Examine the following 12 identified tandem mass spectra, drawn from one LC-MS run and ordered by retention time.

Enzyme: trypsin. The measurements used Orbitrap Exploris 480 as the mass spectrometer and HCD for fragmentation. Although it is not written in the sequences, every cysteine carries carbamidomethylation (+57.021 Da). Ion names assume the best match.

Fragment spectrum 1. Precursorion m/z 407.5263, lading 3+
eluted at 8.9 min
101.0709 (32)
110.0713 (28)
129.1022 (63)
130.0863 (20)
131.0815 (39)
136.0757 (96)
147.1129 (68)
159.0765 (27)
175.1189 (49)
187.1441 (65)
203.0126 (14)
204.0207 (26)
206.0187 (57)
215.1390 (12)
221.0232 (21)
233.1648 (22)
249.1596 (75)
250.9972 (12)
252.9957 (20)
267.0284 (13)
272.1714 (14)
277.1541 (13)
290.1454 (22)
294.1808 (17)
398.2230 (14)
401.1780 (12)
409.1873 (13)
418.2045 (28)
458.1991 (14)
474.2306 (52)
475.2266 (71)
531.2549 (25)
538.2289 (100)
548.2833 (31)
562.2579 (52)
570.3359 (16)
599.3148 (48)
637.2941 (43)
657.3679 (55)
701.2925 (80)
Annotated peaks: Imm-Q at 101.0709; y1 at 175.1189; y2 at 290.1454; b3-H2O at 398.2230; y3-NH3 at 401.1780; y3 at 418.2045; y4-NH3 at 458.1991; y4 at 475.2266; b4 at 531.2549; y9-NH3(2+) at 538.2289; y5 at 562.2579
Peptide call: KWTDQSGQDR
Match probability: 99%
Formula: C50H77N17O19; Calculated monoisotopic mass: 1219.5582 Da; Bonds covered: 6 of 9

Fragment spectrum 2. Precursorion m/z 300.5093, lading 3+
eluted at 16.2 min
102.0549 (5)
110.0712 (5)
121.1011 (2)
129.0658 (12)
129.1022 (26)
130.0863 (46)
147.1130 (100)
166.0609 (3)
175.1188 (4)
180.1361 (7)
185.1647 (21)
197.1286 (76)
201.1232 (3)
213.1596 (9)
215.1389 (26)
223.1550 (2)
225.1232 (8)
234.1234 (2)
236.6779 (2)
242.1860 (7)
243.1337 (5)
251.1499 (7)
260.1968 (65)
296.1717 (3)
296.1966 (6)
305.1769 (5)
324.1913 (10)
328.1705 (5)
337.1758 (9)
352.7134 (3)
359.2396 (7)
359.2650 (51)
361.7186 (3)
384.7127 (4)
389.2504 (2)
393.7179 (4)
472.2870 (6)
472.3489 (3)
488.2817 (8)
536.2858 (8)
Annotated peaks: Imm-H at 110.0712; y1 at 175.1188; y5-CH4SO(2+) at 305.1769; y5-H2O(2+) at 328.1705; y5(2+) at 337.1758; y6-CH4SO(2+) at 361.7186; y6-H2O(2+) at 384.7127; y6(2+) at 393.7179; y4-CH4SO at 472.2870; y4 at 536.2858
Peptide call: LLHTM[Oxidation]LR
Match probability: 90%
Formula: C39H70N12O10S; Calculated monoisotopic mass: 898.5059 Da; Bonds covered: 4 of 6

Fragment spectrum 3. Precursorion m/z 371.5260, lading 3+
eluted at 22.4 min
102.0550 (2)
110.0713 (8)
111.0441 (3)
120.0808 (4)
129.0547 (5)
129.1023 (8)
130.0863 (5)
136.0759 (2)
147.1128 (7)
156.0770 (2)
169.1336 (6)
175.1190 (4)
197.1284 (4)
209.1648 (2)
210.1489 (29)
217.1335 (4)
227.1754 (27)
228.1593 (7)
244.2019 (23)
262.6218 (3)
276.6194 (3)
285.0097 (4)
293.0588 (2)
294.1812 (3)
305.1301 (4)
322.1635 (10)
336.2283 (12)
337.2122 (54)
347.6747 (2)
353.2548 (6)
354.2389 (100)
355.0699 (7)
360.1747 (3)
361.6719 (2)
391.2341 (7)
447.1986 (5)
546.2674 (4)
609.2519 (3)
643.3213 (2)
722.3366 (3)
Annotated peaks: Imm-H at 110.0713; Imm-F at 120.0808; y1-H2O at 129.1023; y1-NH3 at 130.0863; Imm-Y at 136.0759; y1 at 147.1128; b4(2+) at 276.6194; y2 at 294.1812; b5(2+) at 305.1301; b6(2+) at 361.6719; y3 at 391.2341; b5 at 609.2519; b6 at 722.3366
Peptide call: NHYHGLPFK
Match probability: 90%
Formula: C53H73N15O12; Calculated monoisotopic mass: 1111.5563 Da; Bonds covered: 5 of 8

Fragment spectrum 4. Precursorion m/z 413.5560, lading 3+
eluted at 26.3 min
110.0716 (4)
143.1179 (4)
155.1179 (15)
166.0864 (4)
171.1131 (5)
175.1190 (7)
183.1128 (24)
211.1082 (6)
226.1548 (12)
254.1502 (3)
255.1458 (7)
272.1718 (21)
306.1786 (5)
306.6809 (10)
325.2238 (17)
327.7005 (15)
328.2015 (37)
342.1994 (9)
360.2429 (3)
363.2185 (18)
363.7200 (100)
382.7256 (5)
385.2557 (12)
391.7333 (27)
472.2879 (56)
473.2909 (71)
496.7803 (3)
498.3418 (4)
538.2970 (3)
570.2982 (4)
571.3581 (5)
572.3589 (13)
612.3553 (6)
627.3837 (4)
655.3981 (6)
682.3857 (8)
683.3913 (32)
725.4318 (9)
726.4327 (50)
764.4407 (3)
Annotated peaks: Imm-H at 110.0716; y1 at 175.1190; b2-CH4SO at 183.1128; y2-NH3 at 255.1458; y2 at 272.1718; y6(2+) at 382.7256; y3 at 385.2557; y8(2+) at 496.7803; y4 at 498.3418; y9-CH4SO(2+) at 538.2970; y9(2+) at 570.2982; y5 at 627.3837; y6 at 764.4407
Peptide call: VM[Oxidation]VEHEILPR
Match probability: 90%
Formula: C54H91N15O16S; Calculated monoisotopic mass: 1237.6489 Da; Bonds covered: 8 of 9

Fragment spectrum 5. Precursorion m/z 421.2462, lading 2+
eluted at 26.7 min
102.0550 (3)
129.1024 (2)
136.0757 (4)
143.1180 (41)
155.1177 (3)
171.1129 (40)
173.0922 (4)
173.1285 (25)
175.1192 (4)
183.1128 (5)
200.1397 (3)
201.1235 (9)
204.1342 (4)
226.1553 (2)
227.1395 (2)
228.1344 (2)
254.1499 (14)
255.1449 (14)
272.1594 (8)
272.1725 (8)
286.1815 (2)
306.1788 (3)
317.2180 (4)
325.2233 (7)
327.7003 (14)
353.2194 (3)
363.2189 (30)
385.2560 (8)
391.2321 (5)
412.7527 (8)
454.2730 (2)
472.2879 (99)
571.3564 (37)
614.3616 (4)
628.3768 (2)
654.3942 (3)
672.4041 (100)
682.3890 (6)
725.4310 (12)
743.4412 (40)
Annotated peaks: y1 at 175.1192; a2 at 200.1397; b2 at 228.1344; y2-NH3 at 255.1449; y2 at 272.1725; y3 at 385.2560; y6 at 614.3616
Peptide call: NLSAALPR
Match probability: 90%
Formula: C36H64N12O11; Calculated monoisotopic mass: 840.4818 Da; Bonds covered: 4 of 7

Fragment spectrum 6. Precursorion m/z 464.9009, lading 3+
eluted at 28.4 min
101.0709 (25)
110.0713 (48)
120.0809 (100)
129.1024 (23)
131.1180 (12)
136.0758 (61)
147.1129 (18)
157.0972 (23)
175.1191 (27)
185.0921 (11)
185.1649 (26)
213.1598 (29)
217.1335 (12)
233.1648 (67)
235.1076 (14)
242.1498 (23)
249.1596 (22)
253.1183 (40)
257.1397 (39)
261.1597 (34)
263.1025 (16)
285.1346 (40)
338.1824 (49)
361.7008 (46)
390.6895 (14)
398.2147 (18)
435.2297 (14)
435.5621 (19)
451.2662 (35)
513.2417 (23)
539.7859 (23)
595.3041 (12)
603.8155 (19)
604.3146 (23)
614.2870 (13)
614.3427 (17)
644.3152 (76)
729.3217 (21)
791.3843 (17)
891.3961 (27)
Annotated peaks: Imm-Q at 101.0709; Imm-H at 110.0713; Imm-F at 120.0809; y1-H2O at 129.1024; Imm-Y at 136.0758; y1 at 147.1129; a2 at 233.1648; b2 at 261.1597; y4 at 398.2147; y5 at 513.2417; y6 at 614.2870; y8 at 891.3961
Peptide call: IFIQYNTDGGHK
Match probability: 99%
Formula: C63H93N17O19; Calculated monoisotopic mass: 1391.6834 Da; Bonds covered: 6 of 11

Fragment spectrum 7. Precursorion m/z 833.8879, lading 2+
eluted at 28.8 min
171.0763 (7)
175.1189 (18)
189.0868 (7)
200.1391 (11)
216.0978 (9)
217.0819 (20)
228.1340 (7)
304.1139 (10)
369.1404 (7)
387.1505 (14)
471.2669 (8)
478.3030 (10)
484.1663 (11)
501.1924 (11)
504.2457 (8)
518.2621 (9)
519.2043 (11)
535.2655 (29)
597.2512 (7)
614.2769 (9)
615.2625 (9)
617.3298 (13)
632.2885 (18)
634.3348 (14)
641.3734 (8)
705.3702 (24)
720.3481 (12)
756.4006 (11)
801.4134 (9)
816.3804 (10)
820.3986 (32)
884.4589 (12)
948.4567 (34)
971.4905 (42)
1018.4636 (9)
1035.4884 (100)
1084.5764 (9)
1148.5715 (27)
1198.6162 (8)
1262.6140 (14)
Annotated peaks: y1 at 175.1189; a2 at 189.0868; int(NL-CO) at 200.1391; int(TN) at 216.0978; b2 at 217.0819; int(NL) at 228.1340; b3 at 304.1139; b4-H2O at 387.1505; y4-CH4SO at 471.2669; b5-H2O at 501.1924; b5 at 519.2043; y4 at 535.2655; b6-H2O at 614.2769; b6-NH3 at 615.2625; b6 at 632.2885; y5 at 634.3348; y6-CH4SO at 641.3734; y6 at 705.3702; y7-CH4SO at 756.4006; y7 at 820.3986; y8-CH4SO at 884.4589; y8 at 948.4567; y9-CH4SO at 971.4905; y9-NH3 at 1018.4636; y9 at 1035.4884; y10-CH4SO at 1084.5764; y10 at 1148.5715; y11-CH4SO at 1198.6162; y11 at 1262.6140
Peptide call: TDSTNLSQDAVNM[Oxidation]VR
Match probability: 99%
Formula: C65H111N21O28S; Calculated monoisotopic mass: 1665.7628 Da; Bonds covered: 11 of 14

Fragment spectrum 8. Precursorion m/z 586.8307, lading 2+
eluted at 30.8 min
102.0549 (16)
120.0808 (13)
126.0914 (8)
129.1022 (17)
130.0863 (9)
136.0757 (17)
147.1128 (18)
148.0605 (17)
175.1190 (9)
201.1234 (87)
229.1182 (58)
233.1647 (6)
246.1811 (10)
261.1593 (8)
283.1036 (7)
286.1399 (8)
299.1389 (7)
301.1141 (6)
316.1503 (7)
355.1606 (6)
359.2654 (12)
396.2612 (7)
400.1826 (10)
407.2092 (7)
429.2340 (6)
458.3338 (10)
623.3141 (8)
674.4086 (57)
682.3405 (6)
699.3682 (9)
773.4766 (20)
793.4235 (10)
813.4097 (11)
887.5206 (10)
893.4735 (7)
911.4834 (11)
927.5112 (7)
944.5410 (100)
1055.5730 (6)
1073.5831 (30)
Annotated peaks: Imm-E at 102.0549; y1-H2O at 129.1022; y1-NH3 at 130.0863; y1 at 147.1128; a2 at 201.1234; b2 at 229.1182; y2 at 246.1811; int(EGN-H2O) at 283.1036; b3 at 286.1399; int(EGN) at 301.1141; int(VSE) at 316.1503; y3 at 359.2654; b4 at 400.1826; int(SEVL) at 429.2340; y4 at 458.3338; y6 at 674.4086; y7 at 773.4766; y8 at 887.5206; y9-NH3 at 927.5112; y9 at 944.5410; y10-H2O at 1055.5730; y10 at 1073.5831
Peptide call: VEGNVSEVLVK
Match probability: 99%
Formula: C51H89N13O18; Calculated monoisotopic mass: 1171.6449 Da; Bonds covered: 9 of 10

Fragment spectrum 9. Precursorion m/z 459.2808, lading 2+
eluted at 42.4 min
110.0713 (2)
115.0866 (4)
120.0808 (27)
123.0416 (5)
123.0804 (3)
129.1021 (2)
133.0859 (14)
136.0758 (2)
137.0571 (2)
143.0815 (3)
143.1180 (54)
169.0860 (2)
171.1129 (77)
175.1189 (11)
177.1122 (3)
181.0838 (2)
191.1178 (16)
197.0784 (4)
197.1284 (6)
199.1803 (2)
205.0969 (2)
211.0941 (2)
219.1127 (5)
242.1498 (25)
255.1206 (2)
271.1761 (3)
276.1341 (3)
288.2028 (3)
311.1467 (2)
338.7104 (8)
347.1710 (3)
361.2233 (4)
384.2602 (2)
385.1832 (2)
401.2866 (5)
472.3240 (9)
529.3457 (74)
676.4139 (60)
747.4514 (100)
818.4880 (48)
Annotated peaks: int(AA-CO) at 115.0866; Imm-F at 120.0808; int(AA) at 143.0815; a2 at 143.1180; b2 at 171.1129; y1 at 175.1189; int(AF-CO) at 191.1178; int(FG) at 205.0969; int(AF) at 219.1127; b3 at 242.1498; y2-NH3 at 271.1761; int(AFG) at 276.1341; y2 at 288.2028; y6(2+) at 338.7104; int(AAFG) at 347.1710; y3-NH3 at 384.2602; y3 at 401.2866; y4 at 472.3240; y5 at 529.3457; y6 at 676.4139; y7 at 747.4514; y8 at 818.4880
Peptide call: VAAFGALLR
Match probability: 99%
Formula: C43H72N12O10; Calculated monoisotopic mass: 916.5494 Da; Bonds covered: 8 of 8

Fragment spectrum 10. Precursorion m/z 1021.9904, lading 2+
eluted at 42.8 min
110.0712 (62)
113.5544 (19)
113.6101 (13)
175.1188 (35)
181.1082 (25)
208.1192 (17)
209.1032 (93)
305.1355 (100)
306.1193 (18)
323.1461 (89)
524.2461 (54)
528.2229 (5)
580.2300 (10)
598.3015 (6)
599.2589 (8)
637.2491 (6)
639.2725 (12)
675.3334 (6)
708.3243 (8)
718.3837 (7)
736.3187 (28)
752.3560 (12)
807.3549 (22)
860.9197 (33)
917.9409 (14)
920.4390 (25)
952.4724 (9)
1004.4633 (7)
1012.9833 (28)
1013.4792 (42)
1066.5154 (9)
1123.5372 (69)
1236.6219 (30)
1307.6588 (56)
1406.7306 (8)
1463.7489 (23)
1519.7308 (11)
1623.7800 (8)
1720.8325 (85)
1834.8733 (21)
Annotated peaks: Imm-H at 110.0712; y1 at 175.1188; a2 at 181.1082; b2 at 209.1032; b3-H2O at 305.1355; b3-NH3 at 306.1193; b3 at 323.1461; y4 at 524.2461; b5 at 580.2300; int(PCGVAI) at 598.3015; b6 at 637.2491; y5 at 639.2725; a7 at 708.3243; b7 at 736.3187; y6 at 752.3560; b8 at 807.3549; y16(2+) at 860.9197; y17(2+) at 917.9409; b9 at 920.4390; y8 at 952.4724; parent-H2O(2+) at 1012.9833; parent-NH3(2+) at 1013.4792; y9 at 1066.5154; y10 at 1123.5372; y11 at 1236.6219; y12 at 1307.6588; y13 at 1406.7306; y14 at 1463.7489; b15 at 1519.7308; y15 at 1623.7800; y16 at 1720.8325; y17 at 1834.8733
Peptide call: HANPCGVAIGNSILDAYDR
Match probability: 99%
Formula: C86H135N27O29S; Calculated monoisotopic mass: 2041.9640 Da; Bonds covered: 14 of 18

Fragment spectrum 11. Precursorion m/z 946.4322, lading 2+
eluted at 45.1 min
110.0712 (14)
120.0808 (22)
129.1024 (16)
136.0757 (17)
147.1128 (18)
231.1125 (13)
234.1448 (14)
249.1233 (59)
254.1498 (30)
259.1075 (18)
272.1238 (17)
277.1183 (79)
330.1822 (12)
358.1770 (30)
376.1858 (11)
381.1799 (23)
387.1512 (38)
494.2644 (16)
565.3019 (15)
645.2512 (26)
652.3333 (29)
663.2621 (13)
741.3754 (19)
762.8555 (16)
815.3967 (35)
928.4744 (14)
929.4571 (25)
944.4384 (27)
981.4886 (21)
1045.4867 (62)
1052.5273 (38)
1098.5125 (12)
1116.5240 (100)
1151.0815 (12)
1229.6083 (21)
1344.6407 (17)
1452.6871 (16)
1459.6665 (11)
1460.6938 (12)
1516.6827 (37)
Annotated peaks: Imm-F at 120.0808; y1-H2O at 129.1024; Imm-Y at 136.0757; y1 at 147.1128; y2 at 234.1448; a2 at 249.1233; b2-H2O at 259.1075; int(VGD) at 272.1238; b2 at 277.1183; b3-H2O at 358.1770; b3 at 376.1858; y3 at 381.1799; int(VGDD) at 387.1512; y4 at 494.2644; y5 at 565.3019; b6-H2O at 645.2512; y6 at 652.3333; b6 at 663.2621; y7 at 815.3967; y8 at 944.4384; y9-CH4SO at 981.4886; y9 at 1045.4867; y10-CH4SO at 1052.5273; y10-H2O at 1098.5125; y10 at 1116.5240; y11 at 1229.6083; y12 at 1344.6407; y14-CH4SO at 1452.6871; y13 at 1459.6665; y14 at 1516.6827
Peptide call: EFVGDDIATEYSALM[Oxidation]SK
Match probability: 99%
Formula: C82H126N18O31S; Calculated monoisotopic mass: 1890.8557 Da; Bonds covered: 15 of 16

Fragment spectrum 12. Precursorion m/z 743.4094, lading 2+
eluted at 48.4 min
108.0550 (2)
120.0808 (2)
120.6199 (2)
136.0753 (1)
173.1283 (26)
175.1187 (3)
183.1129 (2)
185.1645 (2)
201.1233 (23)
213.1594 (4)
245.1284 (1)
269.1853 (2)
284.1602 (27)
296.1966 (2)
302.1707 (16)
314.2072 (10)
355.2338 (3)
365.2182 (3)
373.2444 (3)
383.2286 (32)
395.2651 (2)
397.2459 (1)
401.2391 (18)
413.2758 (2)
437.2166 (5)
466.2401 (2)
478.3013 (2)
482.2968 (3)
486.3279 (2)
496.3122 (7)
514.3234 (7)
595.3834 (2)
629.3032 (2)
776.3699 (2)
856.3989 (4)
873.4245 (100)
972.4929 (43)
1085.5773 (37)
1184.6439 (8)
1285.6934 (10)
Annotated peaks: Imm-F at 120.0808; Imm-Y at 136.0753; a2 at 173.1283; y1 at 175.1187; b2-H2O at 183.1129; int(VI-CO) at 185.1645; b2 at 201.1233; int(VI) at 213.1594; int(PF) at 245.1284; b3-H2O at 284.1602; int(ITV-H2O) at 296.1966; b3 at 302.1707; int(ITV) at 314.2072; a4 at 373.2444; b4-H2O at 383.2286; b4 at 401.2391; int(TVIV) at 413.2758; y7(2+) at 437.2166; y4 at 466.2401; a5 at 486.3279; b5-H2O at 496.3122; b5 at 514.3234; b6-H2O at 595.3834; y5 at 629.3032; y6 at 776.3699; y7-NH3 at 856.3989; y7 at 873.4245; y8 at 972.4929; y9 at 1085.5773; y10 at 1184.6439; y11 at 1285.6934
Peptide call: SITVIVPFYGYAR
Match probability: 99%
Formula: C72H108N16O18; Calculated monoisotopic mass: 1484.8028 Da; Bonds covered: 9 of 12; Protein: Ribose-phosphate pyrophosphokinase (prs, A0A2A2UD65); Position in protein: 92-104